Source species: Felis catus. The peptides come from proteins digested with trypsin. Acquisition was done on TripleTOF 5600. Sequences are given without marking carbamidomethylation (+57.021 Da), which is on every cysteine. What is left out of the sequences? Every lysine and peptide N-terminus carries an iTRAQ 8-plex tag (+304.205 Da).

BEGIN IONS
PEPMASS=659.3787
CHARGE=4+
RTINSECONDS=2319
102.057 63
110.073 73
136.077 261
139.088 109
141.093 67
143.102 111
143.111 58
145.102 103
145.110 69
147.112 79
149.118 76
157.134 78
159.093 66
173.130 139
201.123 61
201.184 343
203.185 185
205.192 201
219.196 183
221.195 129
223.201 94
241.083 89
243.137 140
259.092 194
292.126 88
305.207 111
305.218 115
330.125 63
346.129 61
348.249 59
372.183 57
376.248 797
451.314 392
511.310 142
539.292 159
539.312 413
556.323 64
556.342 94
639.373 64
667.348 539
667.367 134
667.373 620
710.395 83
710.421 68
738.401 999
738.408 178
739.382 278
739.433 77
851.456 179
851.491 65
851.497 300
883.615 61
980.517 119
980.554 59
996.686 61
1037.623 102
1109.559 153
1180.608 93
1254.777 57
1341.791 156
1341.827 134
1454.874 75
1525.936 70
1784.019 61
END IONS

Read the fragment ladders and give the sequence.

Since the precursor at m/z 659.3787 has charge 4+, its neutral mass is 2633.486 Da.

y ladder as read from the C-terminus, with water plus a proton (19.018) as the base:
y1 451.314: +432.296 = K(+304.21)
y2 883.615: +432.301 = K(+304.21)
y3 996.686: +113.071 = L/I
y5 1254.777: +258.091 = possibly E + E
y6 1341.827: +87.050 = S
y8 1525.936: +184.109 = a gap consistent with A + L/I
y10 1784.019: +258.083 = possibly E + E
The whole peptide (MH+) lies 850.47 above the last y ion, matching unidentified residues

b ladder, starting at 1.007 for a proton, read from the N-terminus:
b1 376.248: +375.241 = A with the terminal +304.21
b2 539.312: +163.064 = Y
b3 667.373: +128.061 = Q
b4 738.408: +71.035 = A
b5 851.491: +113.083 = L/I
b7 1109.559: +258.068 = possibly E + E
b8 1180.608: +71.049 = A

Given the precursor mass, the b ion at 1180.608 and the y ion at 1341.827 break bonds that are 113.07 apart: L/I

Result: AYQAL[258.068]ALS[258.091]LKK, incomplete where a mass is shown. L stands for leucine or isoleucine, which have the same mass.

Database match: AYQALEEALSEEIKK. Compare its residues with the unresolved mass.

258.068 Da is EE, whose residues add up to 258.085.
258.091 Da is EE, whose residues add up to 258.085.
The whole peptide comes to 2633.504 Da, against 2633.486 measured.

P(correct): 0.99
Marked peaks: [(451.31, "y_1 +K"), (883.62, "y_2 +K"), (996.69, "y_3 +I"), (1254.78, "y_5 +EE"), (1341.83, "y_6 +S"), (1525.94, "y_8 +AL"), (1784.02, "y_10 +EE"), (376.25, "b_1 +A"), (539.31, "b_2 +Y"), (667.37, "b_3 +Q"), (738.41, "b_4 +A"), (851.49, "b_5 +L"), (1109.56, "b_7 +EE"), (1180.61, "b_8 +A"), (348.25, "a_1"), (511.31, "a_2"), (639.37, "a_3"), (330.13, "internal EEA"), (136.08, "immonium Y")]